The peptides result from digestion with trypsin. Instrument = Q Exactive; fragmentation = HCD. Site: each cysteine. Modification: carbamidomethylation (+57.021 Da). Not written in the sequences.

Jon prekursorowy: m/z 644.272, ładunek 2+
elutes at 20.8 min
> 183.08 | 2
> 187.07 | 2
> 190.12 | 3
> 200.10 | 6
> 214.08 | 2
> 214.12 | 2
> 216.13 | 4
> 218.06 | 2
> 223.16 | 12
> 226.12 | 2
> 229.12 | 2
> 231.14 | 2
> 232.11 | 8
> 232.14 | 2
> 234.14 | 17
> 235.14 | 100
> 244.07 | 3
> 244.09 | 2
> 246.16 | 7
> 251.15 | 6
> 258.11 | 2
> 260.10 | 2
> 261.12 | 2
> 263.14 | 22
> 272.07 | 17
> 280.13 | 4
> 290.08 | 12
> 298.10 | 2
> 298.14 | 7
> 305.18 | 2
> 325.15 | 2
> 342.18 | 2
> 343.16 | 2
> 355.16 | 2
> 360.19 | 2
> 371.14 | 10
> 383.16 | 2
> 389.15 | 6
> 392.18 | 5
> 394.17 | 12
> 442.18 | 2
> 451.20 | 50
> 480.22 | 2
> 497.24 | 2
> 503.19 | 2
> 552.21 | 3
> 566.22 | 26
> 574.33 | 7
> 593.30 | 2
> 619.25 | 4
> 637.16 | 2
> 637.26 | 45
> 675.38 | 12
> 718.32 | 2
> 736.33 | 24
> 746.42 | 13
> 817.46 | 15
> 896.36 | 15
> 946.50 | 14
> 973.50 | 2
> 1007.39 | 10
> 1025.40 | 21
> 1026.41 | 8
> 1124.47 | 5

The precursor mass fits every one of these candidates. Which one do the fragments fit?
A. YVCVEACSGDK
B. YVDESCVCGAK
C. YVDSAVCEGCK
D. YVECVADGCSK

D
Compare the matched b and y ions: 6 for A, 3 for B, 3 for C and 12 for D.

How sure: confident
Annotated peaks: [(187.07, "internal AD"), (216.13, "y2-H2O"), (218.06, "internal GC"), (229.12, "internal VE"), (232.11, "internal CV-CO"), (234.14, "y2"), (235.14, "a2"), (244.09, "internal ADG"), (260.10, "internal CV"), (263.14, "b2"), (272.07, "internal EC-H2O"), (290.08, "internal EC"), (371.14, "internal VEC-H2O"), (389.15, "internal VEC"), (392.18, "b3"), (394.17, "y3"), (451.20, "y4"), (552.21, "b4"), (566.22, "y5"), (619.25, "y6-H2O"), (637.26, "y6"), (718.32, "y7-H2O"), (736.33, "y7"), (896.36, "y8"), (1007.39, "y9-H2O"), (1025.40, "y9"), (1124.47, "y10")]